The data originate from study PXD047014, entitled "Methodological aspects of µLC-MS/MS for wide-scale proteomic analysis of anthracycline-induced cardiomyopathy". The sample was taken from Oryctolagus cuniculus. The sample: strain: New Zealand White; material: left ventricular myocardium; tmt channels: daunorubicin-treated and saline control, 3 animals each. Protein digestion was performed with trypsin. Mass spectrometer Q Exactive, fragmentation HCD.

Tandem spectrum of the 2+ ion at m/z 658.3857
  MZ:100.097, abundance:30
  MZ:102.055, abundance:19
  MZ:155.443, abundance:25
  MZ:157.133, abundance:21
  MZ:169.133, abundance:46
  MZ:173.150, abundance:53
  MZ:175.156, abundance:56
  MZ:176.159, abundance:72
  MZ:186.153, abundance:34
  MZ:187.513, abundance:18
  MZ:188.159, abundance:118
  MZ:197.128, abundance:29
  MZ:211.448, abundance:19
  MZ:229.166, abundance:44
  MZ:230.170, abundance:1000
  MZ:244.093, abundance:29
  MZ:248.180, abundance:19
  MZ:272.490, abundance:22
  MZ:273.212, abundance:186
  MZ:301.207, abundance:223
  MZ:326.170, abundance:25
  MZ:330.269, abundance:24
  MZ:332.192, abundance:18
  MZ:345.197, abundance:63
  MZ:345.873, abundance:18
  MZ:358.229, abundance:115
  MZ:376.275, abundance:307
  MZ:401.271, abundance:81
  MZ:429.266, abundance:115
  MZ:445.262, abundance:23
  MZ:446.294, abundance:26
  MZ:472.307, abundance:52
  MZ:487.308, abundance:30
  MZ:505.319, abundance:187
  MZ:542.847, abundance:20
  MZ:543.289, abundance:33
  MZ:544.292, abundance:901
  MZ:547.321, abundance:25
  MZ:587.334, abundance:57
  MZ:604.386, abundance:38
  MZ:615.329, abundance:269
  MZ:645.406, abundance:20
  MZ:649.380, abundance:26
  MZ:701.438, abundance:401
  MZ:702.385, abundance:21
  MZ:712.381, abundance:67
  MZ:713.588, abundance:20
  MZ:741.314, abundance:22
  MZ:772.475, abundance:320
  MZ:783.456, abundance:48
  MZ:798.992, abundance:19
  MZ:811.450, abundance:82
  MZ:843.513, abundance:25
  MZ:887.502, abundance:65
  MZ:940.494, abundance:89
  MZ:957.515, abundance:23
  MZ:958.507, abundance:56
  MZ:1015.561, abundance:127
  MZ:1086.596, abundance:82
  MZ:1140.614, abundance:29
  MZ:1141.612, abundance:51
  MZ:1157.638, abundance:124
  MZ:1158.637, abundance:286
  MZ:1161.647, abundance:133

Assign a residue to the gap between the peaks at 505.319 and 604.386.
Gap 99.067: valine (V), residue mass 99.068.

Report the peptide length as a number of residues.
It contains 9 residues.

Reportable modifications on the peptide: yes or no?
Yes. To report: a TMT 6/10/11-plex tag on the N-terminus and a TMT 6/10/11-plex tag on K9.

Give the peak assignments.
imm. E: 102.055
int PV-28: 169.133
int PV: 197.128
whole tag: 230.170
int GAD: 244.093
a1: 273.212
b1: 301.207
int PVE: 326.170
b2: 358.229
y1: 376.275
a3: 401.271
b3: 429.266
y2-18: 487.308
y2: 505.319
b4: 544.292
a5: 587.334
y3: 604.386
b5: 615.329
parent-18^2+: 649.380
y4: 701.438
b6: 712.381
y5: 772.475
a7: 783.456
b7: 811.450
y6: 887.502
b8: 940.494
y8: 1015.561

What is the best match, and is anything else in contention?
(tmt)-AGADAPVEK(tmt)
Reliability: near certain, 99%
Alternative assignments: -

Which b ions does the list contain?
b1, b2, b3, b4, b5, b6, b7 and b8.